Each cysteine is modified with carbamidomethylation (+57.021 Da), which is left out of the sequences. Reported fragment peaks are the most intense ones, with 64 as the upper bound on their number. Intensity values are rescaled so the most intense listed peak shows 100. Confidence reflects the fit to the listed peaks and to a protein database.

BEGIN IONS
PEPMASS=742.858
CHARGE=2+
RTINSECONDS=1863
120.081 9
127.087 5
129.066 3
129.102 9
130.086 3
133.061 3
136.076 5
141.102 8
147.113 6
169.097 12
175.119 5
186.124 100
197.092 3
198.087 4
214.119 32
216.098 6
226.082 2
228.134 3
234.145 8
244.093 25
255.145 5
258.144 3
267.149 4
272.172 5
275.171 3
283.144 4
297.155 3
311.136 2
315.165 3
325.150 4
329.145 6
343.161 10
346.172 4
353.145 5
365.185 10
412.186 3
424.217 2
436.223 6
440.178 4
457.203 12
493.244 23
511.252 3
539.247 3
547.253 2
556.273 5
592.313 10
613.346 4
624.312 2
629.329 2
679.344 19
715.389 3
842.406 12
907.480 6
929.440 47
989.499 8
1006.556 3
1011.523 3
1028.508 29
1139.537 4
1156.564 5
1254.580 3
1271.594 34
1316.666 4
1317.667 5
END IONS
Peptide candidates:
#1 NVN(+0.98)QVSYSVGAMSK (prob. 99%)
PTMs: deamidation on N3
Monoisotopic mass: 1483.6977 Da
Explained intensity: 76%
Backbone bonds with an ion: 12 of 13
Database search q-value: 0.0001
Precursor neutral mass: 1483.701 Da
Residues whose order the peaks leave open: N1-V2
Ions assigned: int. GA at 129.066; y1-H2O at 129.102; y1-NH3 at 130.086; immonium Y at 136.076; y1 at 147.113; a2 at 186.124; b2-NH3 at 197.092; b2 at 214.119; int. N(+0.98)Q-CO at 216.098; int. QV at 228.134; y2 at 234.145; int. N(+0.98)Q at 244.093; int. QVS-H2O at 297.155; b3-H2O at 311.136; int. QVS at 315.165; b3 at 329.145; int. VN(+0.98)Q at 343.161; y3 at 365.185; y4 at 436.223; b4-NH3 at 440.178; b4 at 457.203; y5 at 493.244; b5-NH3 at 539.247; b5 at 556.273; y6 at 592.313; y7 at 679.344; y8 at 842.406; y9 at 929.440; y10 at 1028.508; y11-NH3 at 1139.537; y11 at 1156.564; y12 at 1271.594

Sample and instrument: Derived from Psylliodes chrysocephalus. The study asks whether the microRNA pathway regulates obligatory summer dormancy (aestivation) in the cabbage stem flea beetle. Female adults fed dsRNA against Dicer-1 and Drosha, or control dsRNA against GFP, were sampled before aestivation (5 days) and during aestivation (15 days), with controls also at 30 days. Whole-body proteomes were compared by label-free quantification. Recorded for this sample: material: whole body, adult females (pool of 4). The proteins underwent trypsin digestion. Fragmentation by HCD; spectra measured on Q Exactive.